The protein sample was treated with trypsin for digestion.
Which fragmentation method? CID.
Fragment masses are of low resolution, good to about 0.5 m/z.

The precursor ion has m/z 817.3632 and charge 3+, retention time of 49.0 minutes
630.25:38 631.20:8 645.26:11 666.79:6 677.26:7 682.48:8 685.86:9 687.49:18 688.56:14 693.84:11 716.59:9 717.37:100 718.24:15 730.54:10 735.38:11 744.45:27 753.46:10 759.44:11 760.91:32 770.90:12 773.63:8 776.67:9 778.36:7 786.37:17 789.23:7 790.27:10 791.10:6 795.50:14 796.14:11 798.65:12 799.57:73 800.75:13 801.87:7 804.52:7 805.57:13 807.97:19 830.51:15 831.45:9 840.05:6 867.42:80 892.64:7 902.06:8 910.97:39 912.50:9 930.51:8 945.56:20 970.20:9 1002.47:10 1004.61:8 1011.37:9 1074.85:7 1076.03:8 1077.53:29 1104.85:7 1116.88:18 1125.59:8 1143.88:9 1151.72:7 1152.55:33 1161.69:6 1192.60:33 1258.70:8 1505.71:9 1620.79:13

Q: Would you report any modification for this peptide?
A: Yes, report oxidation on M10.

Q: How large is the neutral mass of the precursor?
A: From (m/z − 1.00728) × 3 we get 2449.068 Da.

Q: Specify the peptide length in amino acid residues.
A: Peptide length = 23 residues.

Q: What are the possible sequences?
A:
#1 TVVETADDVM[Oxidation]DPSEDISPEDAAK, probability 99%

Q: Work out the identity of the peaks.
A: 717.37: y7 | 830.51: y8 | 945.56: y9 | 1161.69: y11 | 1258.70: y12 | 687.49: y13 2+ | 760.91: y14 2+ | 1011.37: y19 2+ | 1076.03: y20 2+ | 1125.59: y21 2+ | 930.51: b9 | 1077.53: b10 | 1192.60: b11 | 645.26: b12 2+ | 1505.71: b14 | 753.46: b14 2+ | 1620.79: b15 | 867.42: b16 2+ | 910.97: b17 2+ | 1152.55: b22 2+ | 1002.47: y19-H2O 2+ | 912.50: b9-H2O | 744.45: b14-H2O 2+ | 902.06: b17-H2O 2+ | 630.25: y6 or y12 2+ | 718.24: y7 iso1

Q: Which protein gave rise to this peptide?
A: Transcription termination/antitermination protein NusA (nusA, A0A1M6CCX3, Butyrivibrio fibrisolvens), residues 63 to 85.

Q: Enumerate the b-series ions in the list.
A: b9, b10, b11, b12, b14, b15, b16, b17 and b22.

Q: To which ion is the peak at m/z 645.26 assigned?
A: Peak m/z 645.26 -> b12 2+: the first 12 residues (TVVETADDVMDP), charge 2+.